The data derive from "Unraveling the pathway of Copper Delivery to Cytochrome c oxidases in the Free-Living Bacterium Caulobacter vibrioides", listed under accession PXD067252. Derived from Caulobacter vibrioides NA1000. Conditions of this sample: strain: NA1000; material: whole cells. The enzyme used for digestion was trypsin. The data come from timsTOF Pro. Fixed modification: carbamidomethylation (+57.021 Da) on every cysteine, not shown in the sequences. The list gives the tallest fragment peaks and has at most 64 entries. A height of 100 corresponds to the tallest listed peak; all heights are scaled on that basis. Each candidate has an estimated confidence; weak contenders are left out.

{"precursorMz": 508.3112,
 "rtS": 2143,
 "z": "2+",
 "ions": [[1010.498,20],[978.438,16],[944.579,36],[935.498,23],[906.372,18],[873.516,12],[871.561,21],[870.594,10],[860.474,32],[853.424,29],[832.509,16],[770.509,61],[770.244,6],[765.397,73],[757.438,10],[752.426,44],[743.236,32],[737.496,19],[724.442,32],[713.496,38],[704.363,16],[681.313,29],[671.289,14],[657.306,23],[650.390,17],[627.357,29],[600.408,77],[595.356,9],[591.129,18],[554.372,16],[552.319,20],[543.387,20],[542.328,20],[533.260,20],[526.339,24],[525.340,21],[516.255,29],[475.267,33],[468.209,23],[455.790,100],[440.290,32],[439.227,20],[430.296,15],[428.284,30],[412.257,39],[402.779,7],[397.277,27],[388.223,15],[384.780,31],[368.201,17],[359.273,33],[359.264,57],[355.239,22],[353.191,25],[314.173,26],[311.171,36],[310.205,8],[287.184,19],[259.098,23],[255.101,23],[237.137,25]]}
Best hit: SGTGLGLAIVK
How sure: 99%
Modified residues: none; Calculated mass: 1014.6073 Da; Precursor error: +0.5 ppm; Cleavages seen: 7 of 10; Source protein: histidine kinase (phoR, A0A0H3C6G0); Protein's organism: Caulobacter vibrioides; Precursor neutral mass: 1014.608 Da; Order taken from the database: S1-G2, I9-K11
Labelled peaks: 359.264 y3 | 430.296 y4 | 455.790 y10-H2O 2+ | 543.387 y5 | 600.408 y6 | 713.496 y7 | 752.426 b9-H2O | 770.509 y8 | 871.561 y9